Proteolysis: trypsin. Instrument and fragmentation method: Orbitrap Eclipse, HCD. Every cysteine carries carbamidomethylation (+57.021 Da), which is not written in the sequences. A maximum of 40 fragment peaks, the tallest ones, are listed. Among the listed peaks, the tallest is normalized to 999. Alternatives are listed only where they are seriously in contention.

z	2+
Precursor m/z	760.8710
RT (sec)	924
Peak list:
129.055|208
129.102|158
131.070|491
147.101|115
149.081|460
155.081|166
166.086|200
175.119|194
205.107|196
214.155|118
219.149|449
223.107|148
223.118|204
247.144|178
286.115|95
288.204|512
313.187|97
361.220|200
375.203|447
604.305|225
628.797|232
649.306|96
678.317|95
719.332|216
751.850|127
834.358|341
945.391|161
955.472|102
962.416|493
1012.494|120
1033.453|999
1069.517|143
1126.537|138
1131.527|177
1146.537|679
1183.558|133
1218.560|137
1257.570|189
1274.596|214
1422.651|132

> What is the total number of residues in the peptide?
13 residues.

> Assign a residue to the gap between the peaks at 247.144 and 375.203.
For a gap of 128.059, the match is glutamine (Q), with residue mass 128.059.

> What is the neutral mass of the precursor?
In daltons, 1519.727, from (m/z − 1.00728) × 2.

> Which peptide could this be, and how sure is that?
FVQLAQDDQDSVR
Confidence in the match: almost certain, 99%

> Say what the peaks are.
y(1) 175.119 | a(2) 219.149 | b(2) 247.144 | internal QLA 313.187 | y(3) 361.220 | b(3) 375.203 | y(5) 604.305 | y(11)-H2O 2+ 628.797 | y(6) 719.332 | y(7) 834.358 | y(8)-NH3 945.391 | y(8) 962.416 | y(9) 1033.453 | y(10) 1146.537 | y(11)-NH3 1257.570 | y(11) 1274.596

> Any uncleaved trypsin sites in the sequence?
No site was missed.

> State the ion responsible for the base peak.
mz=1033.453; ion=y(9); description=the last 9 residues (AQDDQDSVR), charge 1+

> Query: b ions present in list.
b2 and b3.